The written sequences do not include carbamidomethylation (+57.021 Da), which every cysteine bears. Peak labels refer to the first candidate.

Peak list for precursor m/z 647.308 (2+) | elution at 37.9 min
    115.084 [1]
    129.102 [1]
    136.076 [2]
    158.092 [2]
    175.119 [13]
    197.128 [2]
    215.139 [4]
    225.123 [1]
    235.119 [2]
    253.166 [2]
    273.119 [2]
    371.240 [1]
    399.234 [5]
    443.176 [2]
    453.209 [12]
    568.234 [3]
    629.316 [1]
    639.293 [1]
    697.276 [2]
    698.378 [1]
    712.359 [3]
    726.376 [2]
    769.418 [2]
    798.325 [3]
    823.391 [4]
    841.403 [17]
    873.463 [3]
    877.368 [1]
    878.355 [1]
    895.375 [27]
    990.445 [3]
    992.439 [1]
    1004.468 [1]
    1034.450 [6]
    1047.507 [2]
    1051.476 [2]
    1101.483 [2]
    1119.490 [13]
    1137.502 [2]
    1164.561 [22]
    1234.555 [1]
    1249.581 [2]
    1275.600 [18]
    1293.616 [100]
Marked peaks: 136.076 is imm Y, 158.092 is y1-NH3, 175.119 is y1, 215.139 is a2, 225.123 is b2-H2O, 273.119 is y2-NH3, 371.240 is a3, 399.234 is b3, 443.176 is int. PTED, 453.209 is y3, 568.234 is y4, 697.276 is y5, 698.378 is a6, 726.376 is b6, 798.325 is y6, 823.391 is b7-H2O, 841.403 is b7, 877.368 is y7-H2O, 878.355 is y7-NH3, 895.375 is y7, 1004.468 is b8, 1034.450 is y8-NH3, 1051.476 is y8, 1101.483 is b9-H2O, 1119.490 is b9, 1164.561 is y9
Potential peptides:
1) ELRPTEDYDR	0.99
PTMs: none
Formula: C54H84N16O21
Cleavages seen: 9 of 9
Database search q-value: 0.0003
Termini: one end was not made by the enzyme
Residues whose order the peaks leave open: none

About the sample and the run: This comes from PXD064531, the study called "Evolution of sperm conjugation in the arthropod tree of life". Sample conditions: organism: Cuerna striata; material: spermatostyles (pooled from several males); extract: SDS-PAGE gel slice, in-gel tryptic digest; fraction: gel slice 4. Proteins were proteolysed with trypsin. Analysis was carried out on Orbitrap Fusion Lumos.